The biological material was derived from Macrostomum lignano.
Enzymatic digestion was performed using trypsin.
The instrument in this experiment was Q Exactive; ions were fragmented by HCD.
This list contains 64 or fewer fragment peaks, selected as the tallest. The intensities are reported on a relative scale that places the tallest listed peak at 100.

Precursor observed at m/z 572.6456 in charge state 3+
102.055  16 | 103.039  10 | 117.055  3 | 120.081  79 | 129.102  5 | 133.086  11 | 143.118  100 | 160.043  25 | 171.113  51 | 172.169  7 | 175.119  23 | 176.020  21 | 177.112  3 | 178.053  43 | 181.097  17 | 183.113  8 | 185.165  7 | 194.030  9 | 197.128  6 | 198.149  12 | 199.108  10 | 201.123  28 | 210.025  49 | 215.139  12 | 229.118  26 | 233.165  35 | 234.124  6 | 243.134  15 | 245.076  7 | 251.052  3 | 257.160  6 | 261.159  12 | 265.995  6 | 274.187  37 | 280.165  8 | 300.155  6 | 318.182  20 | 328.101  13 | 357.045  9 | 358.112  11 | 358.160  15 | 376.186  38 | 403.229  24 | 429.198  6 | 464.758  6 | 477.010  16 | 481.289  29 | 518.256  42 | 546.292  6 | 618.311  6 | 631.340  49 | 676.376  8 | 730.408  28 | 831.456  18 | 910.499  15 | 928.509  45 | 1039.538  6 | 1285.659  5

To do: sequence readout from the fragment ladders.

The precursor m/z of 572.6456 at charge 3+ translates to a neutral mass of 1714.915 Da.

y ladder from the C-terminus, baseline water + proton = 19.018:
y1 175.119: +156.101 = R
y2 274.187: +99.068 = V
y3 403.229: +129.042 = E
y4 518.256: +115.027 = D
y5 631.340: +113.084 = L/I
y6 730.408: +99.068 = V
y7 831.456: +101.048 = T
y8 928.509: +97.053 = P
y? 1285.659: +357.150 = a gap (residues unknown)
Between the last y ion and the whole peptide (MH+): 430.26 = a gap (residues unknown)

Here is the b series, read from the N-terminus and starting from a proton (1.007):
b2 171.113: +170.106 = tentatively A + V, or G + L/I, order unknown
b3 318.182: +147.069 = F
b5 546.292: +228.110 = tentatively D + L/I, or E + V, or M + P, order unknown

Across the two ladders, b 318.182 to the complement of y 1285.659: 113.09 = L/I
Across the two ladders, b 546.292 to the complement of y 1285.659: 115.02 = D
Across the two ladders, b 546.292 to the complement of y 928.509: 242.13 = tentatively E + L/I, or K + N, order unknown

Partial sequence: (170.106 Da)FLD(242.13 Da)PTVLDEVR. Each L may be isoleucine.

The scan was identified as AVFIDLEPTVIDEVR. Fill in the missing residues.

170.106: AV, 170.106 by calculation
242.13: LE, 242.127 by calculation
The peptide's calculated mass is 1714.914 Da.

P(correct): 0.99
Fragment annotation: 102.055 -> E immonium | 120.081 -> F immonium | 143.118 -> a2 | 171.113 -> b2 | 175.119 -> y1 | 181.097 -> internal PT-H2O | 183.113 -> internal TV-H2O | 199.108 -> internal PT | 201.123 -> internal TV | 215.139 -> internal LE-CO | 229.118 -> internal ID | 233.165 -> internal FI-CO | 243.134 -> internal LE | 245.076 -> internal DE | 257.160 -> y2-NH3 | 261.159 -> internal FI | 274.187 -> y2 | 318.182 -> b3 | 358.160 -> internal DLE | 376.186 -> internal FID | 403.229 -> y3 | 464.758 -> y8 2+ | 518.256 -> y4 | 546.292 -> b5 | 631.340 -> y5 | 730.408 -> y6 | 831.456 -> y7 | 910.499 -> y8-H2O | 928.509 -> y8 | 1039.538 -> y9-H2O | 1285.659 -> y11